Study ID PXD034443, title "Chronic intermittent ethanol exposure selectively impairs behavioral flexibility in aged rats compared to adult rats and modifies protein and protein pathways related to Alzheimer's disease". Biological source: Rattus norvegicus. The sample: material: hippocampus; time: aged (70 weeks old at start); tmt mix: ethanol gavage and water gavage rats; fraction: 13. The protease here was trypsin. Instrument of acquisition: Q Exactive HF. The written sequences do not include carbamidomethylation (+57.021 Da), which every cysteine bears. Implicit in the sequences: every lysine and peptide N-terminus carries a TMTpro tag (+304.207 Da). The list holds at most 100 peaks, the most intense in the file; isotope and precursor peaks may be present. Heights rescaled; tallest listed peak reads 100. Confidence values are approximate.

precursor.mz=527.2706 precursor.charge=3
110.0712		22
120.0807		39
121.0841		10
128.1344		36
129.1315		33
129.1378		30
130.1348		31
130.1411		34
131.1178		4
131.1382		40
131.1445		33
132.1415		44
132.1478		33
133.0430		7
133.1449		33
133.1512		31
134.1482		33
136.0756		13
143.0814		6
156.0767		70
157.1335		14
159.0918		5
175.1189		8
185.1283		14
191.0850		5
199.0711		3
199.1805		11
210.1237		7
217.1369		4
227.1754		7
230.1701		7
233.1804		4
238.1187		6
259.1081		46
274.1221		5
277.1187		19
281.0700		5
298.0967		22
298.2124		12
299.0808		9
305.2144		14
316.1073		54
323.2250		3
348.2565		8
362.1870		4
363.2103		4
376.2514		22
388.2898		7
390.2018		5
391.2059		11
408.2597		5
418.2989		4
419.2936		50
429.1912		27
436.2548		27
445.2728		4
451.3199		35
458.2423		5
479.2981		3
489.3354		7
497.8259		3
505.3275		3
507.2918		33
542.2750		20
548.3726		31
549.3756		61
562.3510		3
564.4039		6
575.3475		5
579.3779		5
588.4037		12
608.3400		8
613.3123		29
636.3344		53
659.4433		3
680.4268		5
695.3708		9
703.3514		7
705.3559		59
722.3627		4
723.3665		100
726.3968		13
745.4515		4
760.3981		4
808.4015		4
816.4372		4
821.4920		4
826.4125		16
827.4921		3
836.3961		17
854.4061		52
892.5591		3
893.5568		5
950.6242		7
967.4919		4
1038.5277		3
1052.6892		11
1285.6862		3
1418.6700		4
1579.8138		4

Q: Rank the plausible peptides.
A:
1. MAESMLAILCH, probability 0.99

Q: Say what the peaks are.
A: y1 (156.0767), y2 (316.1073), y3 (429.1912), y4 (542.2750), y5 (613.3123), y6 (726.3968), b1 (436.2548), b2 (507.2918), b3 (636.3344), b4 (723.3665), b5 (854.4061), b6 (967.4919), b7 (1038.5277), y2-H2O (298.0967), b4-H2O (705.3559), b5-H2O (836.3961), a1 (408.2597), a2 (479.2981), a3 (608.3400), a4 (695.3708), a5 (826.4125), int LA-CO (157.1335), int LA (185.1283), int IL-CO (199.1805), int IL (227.1754), int LC (274.1221), int LAI (298.2124), int AILC (458.2423), immonium H (110.0712), immonium C(cam) (133.0430), whole tag (305.2144), reporter ion (128.1344), reporter ion (129.1315), reporter ion (129.1378), reporter ion (130.1348), reporter ion (130.1411), reporter ion (131.1382), reporter ion (131.1445), reporter ion (132.1415), reporter ion (132.1478), reporter ion (133.1449), reporter ion (133.1512), reporter ion (134.1482)